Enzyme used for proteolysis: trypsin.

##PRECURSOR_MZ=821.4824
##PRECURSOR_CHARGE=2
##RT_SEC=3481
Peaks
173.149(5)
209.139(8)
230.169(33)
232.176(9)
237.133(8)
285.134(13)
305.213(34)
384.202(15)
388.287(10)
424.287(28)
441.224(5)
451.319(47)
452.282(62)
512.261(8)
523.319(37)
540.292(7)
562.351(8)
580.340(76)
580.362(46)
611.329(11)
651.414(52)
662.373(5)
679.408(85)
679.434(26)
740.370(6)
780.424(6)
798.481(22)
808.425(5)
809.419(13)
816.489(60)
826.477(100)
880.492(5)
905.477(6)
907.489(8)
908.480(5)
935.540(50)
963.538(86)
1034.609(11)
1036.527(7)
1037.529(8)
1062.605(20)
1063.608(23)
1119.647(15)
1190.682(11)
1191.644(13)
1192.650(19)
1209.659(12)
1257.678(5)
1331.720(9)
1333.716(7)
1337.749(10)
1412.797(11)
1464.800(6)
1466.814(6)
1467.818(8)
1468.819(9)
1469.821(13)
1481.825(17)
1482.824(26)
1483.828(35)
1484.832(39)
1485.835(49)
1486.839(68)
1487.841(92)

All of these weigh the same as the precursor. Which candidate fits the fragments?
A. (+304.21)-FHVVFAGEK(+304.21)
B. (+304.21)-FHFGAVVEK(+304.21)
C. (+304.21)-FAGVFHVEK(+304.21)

C fits best. Matched b and y ions by option: 6 for A, 8 for B and 14 for C.

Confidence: confident
Identified fragments: 209.139 internal HV-28, 237.133 internal HV, 285.134 internal FH, 305.213 whole tag, 384.202 internal VFH, 424.287 a1, 441.224 internal GVFH, 451.319 y1, 452.282 b1, 523.319 b2, 562.351 y2-18, 580.340 b3, 580.362 y2, 651.414 a4, 679.408 b4, 679.434 y3, 798.481 y4-18, 816.489 y4, 826.477 b5, 935.540 a6, 963.538 b6, 1034.609 a7, 1062.605 b7, 1063.608 b7 M+1, 1119.647 y7, 1190.682 y8, 1191.644 b8, 1192.650 b8 M+1